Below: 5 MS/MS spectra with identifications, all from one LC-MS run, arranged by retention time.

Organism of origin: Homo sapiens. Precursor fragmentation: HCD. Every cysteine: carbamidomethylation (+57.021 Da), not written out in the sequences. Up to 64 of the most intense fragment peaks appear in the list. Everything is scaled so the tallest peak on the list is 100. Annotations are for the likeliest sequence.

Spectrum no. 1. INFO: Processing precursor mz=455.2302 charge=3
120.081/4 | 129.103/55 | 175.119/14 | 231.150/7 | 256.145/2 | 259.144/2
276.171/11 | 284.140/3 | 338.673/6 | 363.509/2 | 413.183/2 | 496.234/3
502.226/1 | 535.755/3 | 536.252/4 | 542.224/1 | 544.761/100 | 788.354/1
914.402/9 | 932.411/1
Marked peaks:
175.12: y(1)
338.67: y(5) 2+
496.23: y(7) 2+
544.76: y(8) 2+
363.51: y(8) 3+
276.17: b(2)
788.35: y(6)-NH3
535.76: y(8)-H2O 2+
536.25: y(8)-NH3 2+
259.14: b(2)-NH3
256.15: internal-PW-CO
284.14: internal-PW
413.18: internal-PWE
502.23: internal-ERTD
542.22: internal-PWEE
120.08: immonium F
Shortlist:
- FKPWEERTDR, 90%
Modifications: none; Theoretical neutral mass: 1362.6680 Da; Intensity explained: 69%; Protein's organism: Homo sapiens; Neutral mass: 1362.669 Da

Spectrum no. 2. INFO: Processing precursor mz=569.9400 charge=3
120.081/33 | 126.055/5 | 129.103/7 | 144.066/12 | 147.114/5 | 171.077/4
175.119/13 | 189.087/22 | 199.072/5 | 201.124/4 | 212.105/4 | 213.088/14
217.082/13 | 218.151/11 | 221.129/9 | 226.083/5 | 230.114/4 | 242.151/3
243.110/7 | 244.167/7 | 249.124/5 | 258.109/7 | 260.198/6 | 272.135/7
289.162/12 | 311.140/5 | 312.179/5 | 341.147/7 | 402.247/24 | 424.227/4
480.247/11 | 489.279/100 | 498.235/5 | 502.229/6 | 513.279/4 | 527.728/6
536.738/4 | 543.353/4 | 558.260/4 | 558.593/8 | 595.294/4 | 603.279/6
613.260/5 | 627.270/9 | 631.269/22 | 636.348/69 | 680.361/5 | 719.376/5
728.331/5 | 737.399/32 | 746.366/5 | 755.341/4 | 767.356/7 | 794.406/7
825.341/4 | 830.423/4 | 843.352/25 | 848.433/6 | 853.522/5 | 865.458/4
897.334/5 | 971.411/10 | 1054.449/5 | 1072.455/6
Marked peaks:
175.12: y(1)
289.16: y(2)
402.25: y(3)
489.28: y(4)
636.35: y(5)
737.40: y(6)
865.46: y(7)
746.37: y(12) 2+
217.08: b(2)
502.23: b(4)
631.27: b(5)
728.33: b(6)
843.35: b(7)
971.41: b(8)
1072.46: b(9)
536.74: b(9) 2+
767.36: b(13) 2+
272.14: y(2)-NH3
719.38: y(6)-H2O
848.43: y(7)-NH3
424.23: y(7)-H2O 2+
199.07: b(2)-H2O
613.26: b(5)-H2O
825.34: b(7)-H2O
1054.45: b(9)-H2O
527.73: b(9)-H2O 2+
189.09: a(2)
603.28: a(5)
201.12: internal-SL
212.11: internal-QT-H2O
213.09: internal-PD
221.13: internal-TF-CO
230.11: internal-QT
249.12: internal-TF
341.15: internal-PDQ
498.24: internal-REPD
120.08: immonium F
Shortlist:
- DTEREPDQTFSLNR, 99%
Modifications: none; Theoretical neutral mass: 1706.7860 Da; Intensity explained: 76%; Protein's organism: Homo sapiens; Neutral mass: 1706.798 Da

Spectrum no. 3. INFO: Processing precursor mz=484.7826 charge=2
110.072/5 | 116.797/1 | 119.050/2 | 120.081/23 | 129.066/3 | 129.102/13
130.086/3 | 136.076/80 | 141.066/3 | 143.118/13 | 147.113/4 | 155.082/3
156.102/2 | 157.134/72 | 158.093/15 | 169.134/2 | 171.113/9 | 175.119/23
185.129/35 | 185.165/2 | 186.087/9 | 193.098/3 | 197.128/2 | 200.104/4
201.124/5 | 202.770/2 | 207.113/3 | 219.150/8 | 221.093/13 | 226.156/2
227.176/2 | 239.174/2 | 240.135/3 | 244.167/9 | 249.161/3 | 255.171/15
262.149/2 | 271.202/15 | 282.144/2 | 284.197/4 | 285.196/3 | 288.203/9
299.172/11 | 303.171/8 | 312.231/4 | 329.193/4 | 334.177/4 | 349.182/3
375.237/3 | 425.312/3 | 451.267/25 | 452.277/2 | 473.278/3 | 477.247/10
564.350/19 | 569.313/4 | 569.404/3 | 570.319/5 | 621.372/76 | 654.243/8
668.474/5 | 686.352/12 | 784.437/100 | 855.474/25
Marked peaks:
175.12: y(1)
288.20: y(2)
451.27: y(3)
564.35: y(4)
621.37: y(5)
784.44: y(6)
855.47: y(7)
185.13: b(2)
158.09: y(1)-NH3
157.13: a(2)
143.12: internal-GL-CO
171.11: internal-GL
193.10: internal-YG-CO
221.09: internal-YG
334.18: internal-YGL
136.08: immonium Y
Shortlist:
- LAYGLYLR, 99%
Modifications: none; Theoretical neutral mass: 967.5491 Da; Intensity explained: 68%; Protein's organism: Homo sapiens; Neutral mass: 967.551 Da

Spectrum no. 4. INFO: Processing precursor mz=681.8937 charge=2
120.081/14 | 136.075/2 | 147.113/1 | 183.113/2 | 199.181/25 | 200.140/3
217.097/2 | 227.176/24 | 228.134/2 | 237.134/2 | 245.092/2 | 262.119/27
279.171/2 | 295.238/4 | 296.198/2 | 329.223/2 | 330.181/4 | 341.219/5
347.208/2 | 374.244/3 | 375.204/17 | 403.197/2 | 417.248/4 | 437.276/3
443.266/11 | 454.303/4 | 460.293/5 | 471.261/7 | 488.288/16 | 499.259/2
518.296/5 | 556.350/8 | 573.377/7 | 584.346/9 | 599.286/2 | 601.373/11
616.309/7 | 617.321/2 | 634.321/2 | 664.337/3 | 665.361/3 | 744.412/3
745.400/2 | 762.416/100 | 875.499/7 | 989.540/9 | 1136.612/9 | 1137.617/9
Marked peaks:
147.11: y(1)
417.25: y(4)
518.30: y(5)
665.36: y(6)
762.42: y(7)
875.50: y(8)
989.54: y(9)
1136.61: y(10)
227.18: b(2)
374.24: b(3)
488.29: b(4)
601.37: b(5)
744.41: y(7)-H2O
471.26: b(4)-NH3
584.35: b(5)-NH3
199.18: a(2)
460.29: a(4)
573.38: a(5)
200.14: internal-NI-CO
228.13: internal-NI
262.12: internal-FN
375.20: internal-LFN
403.20: internal-PFTG
616.31: internal-PFTGNV
120.08: immonium F
1137.62: y(10) isotope
Shortlist:
- LLFNIPFTGNVK, 99%
Modifications: none; Theoretical neutral mass: 1361.7707 Da; Intensity explained: 82%; Protein's organism: Homo sapiens; Neutral mass: 1361.773 Da

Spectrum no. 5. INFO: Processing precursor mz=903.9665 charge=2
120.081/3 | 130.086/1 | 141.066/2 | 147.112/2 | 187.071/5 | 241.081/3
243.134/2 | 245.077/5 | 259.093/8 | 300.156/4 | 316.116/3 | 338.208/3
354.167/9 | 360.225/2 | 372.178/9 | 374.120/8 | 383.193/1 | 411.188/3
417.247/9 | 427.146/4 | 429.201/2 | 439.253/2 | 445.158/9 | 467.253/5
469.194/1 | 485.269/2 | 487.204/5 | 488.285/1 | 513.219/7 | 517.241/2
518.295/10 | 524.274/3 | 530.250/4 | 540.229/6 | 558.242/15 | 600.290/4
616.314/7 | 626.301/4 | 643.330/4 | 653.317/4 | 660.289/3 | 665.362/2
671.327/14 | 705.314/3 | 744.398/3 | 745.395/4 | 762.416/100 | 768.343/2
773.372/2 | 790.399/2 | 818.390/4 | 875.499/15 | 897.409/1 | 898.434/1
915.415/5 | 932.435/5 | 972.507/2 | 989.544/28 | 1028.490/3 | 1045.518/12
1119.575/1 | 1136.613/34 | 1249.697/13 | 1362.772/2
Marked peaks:
147.11: y(1)
360.23: y(3)
417.25: y(4)
518.30: y(5)
665.36: y(6)
762.42: y(7)
875.50: y(8)
989.54: y(9)
1136.61: y(10)
1249.70: y(11)
1362.77: y(12)
187.07: b(2)
316.12: b(3)
445.16: b(4)
558.24: b(5)
671.33: b(6)
818.39: b(7)
932.44: b(8)
1045.52: b(9)
130.09: y(1)-NH3
744.40: y(7)-H2O
745.40: y(7)-NH3
1119.58: y(10)-NH3
427.15: b(4)-H2O
540.23: b(5)-H2O
653.32: b(6)-H2O
915.42: b(8)-NH3
1028.49: b(9)-NH3
530.25: a(5)
643.33: a(6)
790.40: a(7)
241.08: internal-EE-H2O
243.13: internal-EL
245.08: internal-DE
259.09: internal-EE
354.17: internal-EEL-H2O
372.18: internal-EEL
374.12: internal-DEE
487.20: internal-DEEL
488.29: internal-LLFN
517.24: internal-PFTGN
616.31: internal-PFTGNV
120.08: immonium F
Shortlist:
- ADEELLFNIPFTGNVK, 99%
Modifications: none; Theoretical neutral mass: 1805.9200 Da; Intensity explained: 87%; Protein's organism: Homo sapiens; Neutral mass: 1805.918 Da